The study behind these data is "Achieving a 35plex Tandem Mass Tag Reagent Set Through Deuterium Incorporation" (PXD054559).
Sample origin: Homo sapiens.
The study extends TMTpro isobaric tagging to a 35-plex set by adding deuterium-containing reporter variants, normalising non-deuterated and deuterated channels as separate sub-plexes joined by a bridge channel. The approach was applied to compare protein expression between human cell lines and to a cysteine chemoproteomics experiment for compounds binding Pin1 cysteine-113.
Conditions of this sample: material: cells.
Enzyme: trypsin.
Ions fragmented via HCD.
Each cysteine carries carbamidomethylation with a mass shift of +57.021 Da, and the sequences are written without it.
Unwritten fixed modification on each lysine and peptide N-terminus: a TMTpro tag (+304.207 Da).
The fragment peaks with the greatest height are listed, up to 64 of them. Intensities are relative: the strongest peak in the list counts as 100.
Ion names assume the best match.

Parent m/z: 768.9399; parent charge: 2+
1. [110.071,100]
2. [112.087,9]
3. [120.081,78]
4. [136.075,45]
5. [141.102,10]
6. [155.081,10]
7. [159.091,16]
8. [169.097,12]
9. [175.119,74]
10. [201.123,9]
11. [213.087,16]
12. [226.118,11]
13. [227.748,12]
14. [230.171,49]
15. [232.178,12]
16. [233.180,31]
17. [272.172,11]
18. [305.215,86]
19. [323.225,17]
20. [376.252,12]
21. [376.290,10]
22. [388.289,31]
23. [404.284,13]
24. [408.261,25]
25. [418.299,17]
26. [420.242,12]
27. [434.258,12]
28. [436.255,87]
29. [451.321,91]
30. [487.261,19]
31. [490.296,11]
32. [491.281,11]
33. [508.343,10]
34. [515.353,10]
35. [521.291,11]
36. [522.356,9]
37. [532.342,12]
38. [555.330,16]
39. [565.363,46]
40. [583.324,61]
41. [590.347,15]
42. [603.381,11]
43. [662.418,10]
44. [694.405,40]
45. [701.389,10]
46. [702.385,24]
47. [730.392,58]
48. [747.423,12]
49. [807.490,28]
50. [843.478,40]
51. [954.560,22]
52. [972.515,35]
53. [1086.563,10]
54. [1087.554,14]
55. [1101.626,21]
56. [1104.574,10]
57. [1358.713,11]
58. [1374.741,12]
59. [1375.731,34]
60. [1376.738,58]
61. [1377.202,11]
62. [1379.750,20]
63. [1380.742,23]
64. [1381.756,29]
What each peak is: 451.321 y1; 565.363 y2; 694.405 y3; 807.490 y4; 954.560 y5; 1101.626 y6; 436.255 b1; 583.324 b2; 730.392 b3; 843.478 b4; 972.515 b5; 1086.563 b6; 408.261 a1; 555.330 a2; 120.081 imm(F); 305.215 intact tag
Candidate sequences:
1) MFFLENK | 99%
Mods: only the fixed ones
Elemental formula: C60[13C]14H115N11[15N]4O17S
Precursor mass error: -1.0 ppm
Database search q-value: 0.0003
Species: Homo sapiens
Order taken from the database: none